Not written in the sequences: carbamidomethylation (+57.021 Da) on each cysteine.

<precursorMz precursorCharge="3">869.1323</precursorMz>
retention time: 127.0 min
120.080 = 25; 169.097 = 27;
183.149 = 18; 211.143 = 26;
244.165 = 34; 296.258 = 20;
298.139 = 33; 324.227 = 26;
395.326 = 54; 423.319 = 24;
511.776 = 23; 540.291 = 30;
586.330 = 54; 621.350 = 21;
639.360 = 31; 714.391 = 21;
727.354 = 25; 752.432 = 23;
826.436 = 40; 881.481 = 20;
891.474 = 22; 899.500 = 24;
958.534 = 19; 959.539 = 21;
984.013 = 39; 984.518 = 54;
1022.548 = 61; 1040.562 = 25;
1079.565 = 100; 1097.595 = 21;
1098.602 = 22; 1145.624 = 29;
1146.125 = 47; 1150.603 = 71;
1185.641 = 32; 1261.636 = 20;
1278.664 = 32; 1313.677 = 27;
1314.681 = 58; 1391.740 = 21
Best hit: VSEPLLWELFLQAGPVVNTHMPK (99%)
Mods: none
Theoretical neutral mass: 2604.3774 Da
Bond coverage: 10 of 22
Observed mass: 2604.375 Da
Stretches of unproven order: V1-E3, P4-L5, W7-F10, P15-V17, N18-M21, P22-K23
Labelled peaks: imm. F 120.08, b2-18 169.10, internal PL-28 183.15, internal PL 211.14, y2 244.17, b3-18 298.14, internal PLL 324.23, y9(2+) 511.78, y10(2+) 540.29, y6 727.35, internal PLLWEL 752.43, y17(2+) 984.01, y17(2+)+i 984.52, y9 1022.55, y18(2+) 1040.56, y10 1079.57, y20(2+) 1145.62, y20(2+)+i 1146.13, y11 1150.60, y12-17 1261.64, y12 1278.66, y13 1391.74

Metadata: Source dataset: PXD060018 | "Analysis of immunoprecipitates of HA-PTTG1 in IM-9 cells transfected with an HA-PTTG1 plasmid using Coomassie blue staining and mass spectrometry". The sample comes from Homo sapiens. The proteins underwent trypsin digestion. MS/MS on LTQ Orbitrap, fragmentation by HCD.